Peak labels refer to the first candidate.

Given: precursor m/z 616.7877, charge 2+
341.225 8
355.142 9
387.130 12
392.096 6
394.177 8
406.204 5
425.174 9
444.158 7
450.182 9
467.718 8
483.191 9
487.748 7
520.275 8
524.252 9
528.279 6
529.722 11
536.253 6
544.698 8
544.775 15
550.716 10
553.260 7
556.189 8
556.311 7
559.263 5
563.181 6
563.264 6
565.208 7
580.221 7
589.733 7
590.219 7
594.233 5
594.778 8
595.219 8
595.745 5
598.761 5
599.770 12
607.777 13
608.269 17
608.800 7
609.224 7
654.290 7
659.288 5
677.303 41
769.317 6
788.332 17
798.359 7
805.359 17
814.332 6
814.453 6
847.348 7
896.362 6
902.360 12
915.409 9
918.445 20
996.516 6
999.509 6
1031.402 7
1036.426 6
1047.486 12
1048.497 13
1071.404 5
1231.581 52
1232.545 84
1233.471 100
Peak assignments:
563.264 → y4
677.303 → y5
805.359 → y6
918.445 → y7
1047.486 → y8
524.252 → y8^2
659.288 → y5-H2O
788.332 → y6-NH3
394.177 → y6-H2O^2
607.777 → prec-H2O^2
608.269 → prec-NH3^2
1048.497 → y8 M+1
Leading candidate: GQELQNQMER
Chance of being right: 0.99
Mods: none | Chemical formula: C48H81N17O19S | Monoisotopic mass: 1231.5615 Da | Intensity explained: 23% | Bonds covered: 5 of 9 | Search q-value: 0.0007 | Residues whose order the peaks leave open: G1-Q2, Q7-R10

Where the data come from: Material from Arabidopsis thaliana was analysed. Sample details: material: flower buds; genotype: pPCNA1-PCNA1-TagRFP expressing; treatment: pull-down with RFP-Trap; extract: formaldehyde cross-linked RFP-Trap immunoprecipitate. Protease for the digest: trypsin. Spectrometer: timsTOF Pro 2.